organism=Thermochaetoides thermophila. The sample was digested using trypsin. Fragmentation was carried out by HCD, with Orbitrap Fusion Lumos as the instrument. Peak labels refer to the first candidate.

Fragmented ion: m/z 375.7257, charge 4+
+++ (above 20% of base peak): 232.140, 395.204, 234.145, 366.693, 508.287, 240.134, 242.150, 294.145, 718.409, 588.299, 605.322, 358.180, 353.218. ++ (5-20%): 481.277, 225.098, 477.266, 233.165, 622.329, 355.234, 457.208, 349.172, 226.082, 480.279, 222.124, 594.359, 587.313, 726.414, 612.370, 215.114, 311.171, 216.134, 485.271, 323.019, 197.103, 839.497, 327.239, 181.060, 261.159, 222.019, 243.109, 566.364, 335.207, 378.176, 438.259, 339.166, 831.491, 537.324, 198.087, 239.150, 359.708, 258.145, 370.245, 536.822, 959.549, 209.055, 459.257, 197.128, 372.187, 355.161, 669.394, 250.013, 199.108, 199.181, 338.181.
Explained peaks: y2-H2O 216.13 | y2 234.15 | internal LGA 242.15 | y3 349.17 | internal LLQ 355.23 | y6++ 359.71 | internal LQK 370.25 | internal QKD 372.19 | y4-H2O 459.26 | y4 477.27 | y9++ 480.28 | internal LQKD 485.27 | y10++ 536.82 | y10++ 13C 537.32 | y5-H2O 587.31 | y5-NH3 588.30 | y5 605.32 | b7 669.39 | y6 718.41 | y7 831.49 | y9 959.55
Peptide candidates:
#1 GIEKLGALLQKDSK (99%)
Calculated mass: 1498.8719 Da; Precursor error: +1.2 ppm; Matched intensity: 30%; Bonds covered: 8 of 13; Protein match: ATP synthase subunit 5, mitochondrial (CTHT_0005850, G0RY90); Residues: 69-82; Observed mass: 1498.874 Da; Stretches of unproven order: G1-K4, G6-A7, S13-K14